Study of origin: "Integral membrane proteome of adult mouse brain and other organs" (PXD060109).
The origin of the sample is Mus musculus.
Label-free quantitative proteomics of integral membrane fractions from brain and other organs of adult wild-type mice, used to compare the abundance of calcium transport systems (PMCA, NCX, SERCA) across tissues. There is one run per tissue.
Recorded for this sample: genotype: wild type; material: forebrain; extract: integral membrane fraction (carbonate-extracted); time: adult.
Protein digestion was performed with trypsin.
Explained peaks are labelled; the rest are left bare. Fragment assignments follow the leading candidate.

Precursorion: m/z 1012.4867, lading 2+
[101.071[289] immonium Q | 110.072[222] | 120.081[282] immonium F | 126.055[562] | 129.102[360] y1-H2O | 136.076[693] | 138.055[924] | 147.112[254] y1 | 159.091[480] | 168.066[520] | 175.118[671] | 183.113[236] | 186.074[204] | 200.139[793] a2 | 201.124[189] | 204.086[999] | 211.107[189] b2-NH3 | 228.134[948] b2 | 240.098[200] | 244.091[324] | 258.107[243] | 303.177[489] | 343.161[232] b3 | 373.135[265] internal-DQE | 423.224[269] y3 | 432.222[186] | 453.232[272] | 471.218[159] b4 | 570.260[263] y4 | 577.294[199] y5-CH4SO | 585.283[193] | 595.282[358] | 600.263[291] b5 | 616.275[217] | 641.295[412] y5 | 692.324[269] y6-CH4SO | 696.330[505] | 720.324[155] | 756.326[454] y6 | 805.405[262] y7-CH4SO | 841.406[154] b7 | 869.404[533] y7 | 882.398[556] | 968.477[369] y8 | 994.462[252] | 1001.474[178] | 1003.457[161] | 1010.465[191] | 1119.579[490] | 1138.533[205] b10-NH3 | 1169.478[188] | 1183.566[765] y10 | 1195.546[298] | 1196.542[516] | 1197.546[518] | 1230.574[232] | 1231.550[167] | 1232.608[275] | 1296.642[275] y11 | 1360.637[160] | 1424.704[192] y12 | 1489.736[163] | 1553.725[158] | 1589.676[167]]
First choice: NLDQEQLSQVLDAM(+15.99)FEK
Confidence: very high
Alternative assignments: nothing close
Modified residues: oxidation on M14
Chemical formula: C86H138N22O32S
Precursor mass error: +1.0 ppm
Share of listed intensity explained: 39%
Precursor neutral mass: 2022.959 Da
Order not shown by the fragments: N1-L2, S8-Q9, F15-E16